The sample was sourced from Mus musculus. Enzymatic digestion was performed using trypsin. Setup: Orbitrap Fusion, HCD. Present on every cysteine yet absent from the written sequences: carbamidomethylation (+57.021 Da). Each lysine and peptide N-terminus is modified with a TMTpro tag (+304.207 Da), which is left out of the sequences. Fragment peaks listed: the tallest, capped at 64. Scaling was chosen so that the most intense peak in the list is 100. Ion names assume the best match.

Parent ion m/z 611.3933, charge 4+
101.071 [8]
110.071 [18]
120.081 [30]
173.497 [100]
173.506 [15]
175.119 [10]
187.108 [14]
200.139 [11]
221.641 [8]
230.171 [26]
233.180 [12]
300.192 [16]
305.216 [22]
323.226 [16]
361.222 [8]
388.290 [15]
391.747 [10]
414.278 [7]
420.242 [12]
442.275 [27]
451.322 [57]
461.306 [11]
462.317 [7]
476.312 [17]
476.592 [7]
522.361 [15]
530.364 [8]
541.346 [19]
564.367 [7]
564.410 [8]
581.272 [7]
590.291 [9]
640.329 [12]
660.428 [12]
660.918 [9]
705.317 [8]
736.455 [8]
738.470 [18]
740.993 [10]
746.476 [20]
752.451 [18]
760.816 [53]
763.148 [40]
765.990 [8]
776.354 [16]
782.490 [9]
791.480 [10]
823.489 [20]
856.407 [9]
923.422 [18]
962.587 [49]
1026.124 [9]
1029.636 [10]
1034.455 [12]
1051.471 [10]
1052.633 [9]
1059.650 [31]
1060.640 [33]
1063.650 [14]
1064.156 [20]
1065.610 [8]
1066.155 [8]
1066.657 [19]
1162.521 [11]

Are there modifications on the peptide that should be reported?
Modifications to report: none.

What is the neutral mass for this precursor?
In daltons, 2441.544, from (m/z − 1.00728) × 4.

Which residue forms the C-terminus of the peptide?
K (lysine).

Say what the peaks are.
451.32 y1, 522.36 y2, 752.45 y4, 962.59 y6, 746.48 y8^2+, 420.24 b1, 476.31 b3^2+, 740.99 b5^2+, 305.22 intact tag

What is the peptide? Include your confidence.
1. DVKPKPITEAK (0.99)

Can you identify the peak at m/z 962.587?
Assignment for m/z 962.587: y6, i.e. the last 6 residues (PITEAK), charge 1+.